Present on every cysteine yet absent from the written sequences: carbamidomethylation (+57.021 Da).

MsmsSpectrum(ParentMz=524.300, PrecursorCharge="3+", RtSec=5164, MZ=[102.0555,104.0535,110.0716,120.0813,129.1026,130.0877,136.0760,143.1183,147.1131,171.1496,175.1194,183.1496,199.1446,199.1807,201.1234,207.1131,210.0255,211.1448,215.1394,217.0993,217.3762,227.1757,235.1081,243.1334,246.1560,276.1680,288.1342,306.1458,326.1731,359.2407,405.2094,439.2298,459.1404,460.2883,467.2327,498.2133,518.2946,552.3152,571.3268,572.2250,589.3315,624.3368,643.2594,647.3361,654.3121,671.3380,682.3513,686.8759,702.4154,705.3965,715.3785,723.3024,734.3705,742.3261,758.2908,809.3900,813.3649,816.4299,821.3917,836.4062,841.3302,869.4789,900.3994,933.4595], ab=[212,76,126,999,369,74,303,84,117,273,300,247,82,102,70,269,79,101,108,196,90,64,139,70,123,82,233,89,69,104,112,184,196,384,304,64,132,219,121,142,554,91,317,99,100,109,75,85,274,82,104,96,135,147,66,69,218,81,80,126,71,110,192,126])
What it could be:
  VVKLENGEIETIAR | 99%
Theoretical neutral mass: 1569.8726 Da
Matched intensity: 25%
Protein's organism: Homo sapiens
Peak assignments: 175.1194 [y1], 246.1560 [y2], 359.2407 [y3], 460.2883 [y4], 589.3315 [y5], 702.4154 [y6], 686.8759 [y12^2+], 199.1446 [b2], 869.4789 [b8], 171.1496 [a2], 518.2946 [precursor-H2O^3+], 102.0555 [immonium E]
Apparently also in the isolation window: HVCTMETYITYR, charge 3, m/z 525.24; its peaks: 439.2298 [y3], 498.2133 [b4], 552.3152 [y4], 715.3785 [y5], 816.4299 [y6]

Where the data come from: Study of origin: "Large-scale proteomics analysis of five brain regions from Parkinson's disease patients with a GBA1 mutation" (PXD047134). The sample comes from Homo sapiens. Sample conditions: material: brain tissue; clinical group: idiopathic Parkinson's disease. Proteolytic enzyme: trypsin. Instrument = Q Exactive HF; fragmentation = HCD.